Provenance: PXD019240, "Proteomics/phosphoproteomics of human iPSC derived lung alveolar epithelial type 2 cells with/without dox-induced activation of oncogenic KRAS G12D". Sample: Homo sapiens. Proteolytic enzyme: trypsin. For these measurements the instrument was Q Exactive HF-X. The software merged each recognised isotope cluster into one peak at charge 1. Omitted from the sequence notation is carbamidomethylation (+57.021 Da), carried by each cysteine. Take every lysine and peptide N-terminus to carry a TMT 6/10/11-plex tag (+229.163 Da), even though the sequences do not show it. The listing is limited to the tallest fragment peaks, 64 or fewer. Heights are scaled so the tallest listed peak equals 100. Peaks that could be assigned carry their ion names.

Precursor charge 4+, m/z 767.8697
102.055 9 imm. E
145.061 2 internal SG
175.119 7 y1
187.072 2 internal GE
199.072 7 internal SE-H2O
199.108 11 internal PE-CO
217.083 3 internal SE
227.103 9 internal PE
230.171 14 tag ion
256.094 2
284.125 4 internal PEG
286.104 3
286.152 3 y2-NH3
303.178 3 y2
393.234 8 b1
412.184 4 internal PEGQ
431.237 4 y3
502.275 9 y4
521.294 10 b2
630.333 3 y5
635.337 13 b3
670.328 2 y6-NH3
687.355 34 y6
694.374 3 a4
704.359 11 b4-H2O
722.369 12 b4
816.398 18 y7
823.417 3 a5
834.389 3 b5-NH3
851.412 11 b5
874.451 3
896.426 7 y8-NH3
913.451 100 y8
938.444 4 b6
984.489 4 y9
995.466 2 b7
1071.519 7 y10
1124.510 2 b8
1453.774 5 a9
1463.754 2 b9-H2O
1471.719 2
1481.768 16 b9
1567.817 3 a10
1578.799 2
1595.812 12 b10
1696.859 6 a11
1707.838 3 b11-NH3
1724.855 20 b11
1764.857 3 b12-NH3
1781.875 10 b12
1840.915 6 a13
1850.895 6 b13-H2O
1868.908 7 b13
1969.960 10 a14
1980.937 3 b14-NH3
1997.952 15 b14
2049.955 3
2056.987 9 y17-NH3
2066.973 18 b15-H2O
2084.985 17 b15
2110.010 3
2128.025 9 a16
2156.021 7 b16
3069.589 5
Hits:
  YQNSESGEKNEGSESAPEGQAQQR (prob. 0.99)
Modified residues: only the fixed ones
Precursor mass error: +0.4 ppm
Explained intensity: 96%
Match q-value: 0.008
Taxon: Homo sapiens
Neutral mass: 3067.450 Da
Residues whose order the peaks leave open: none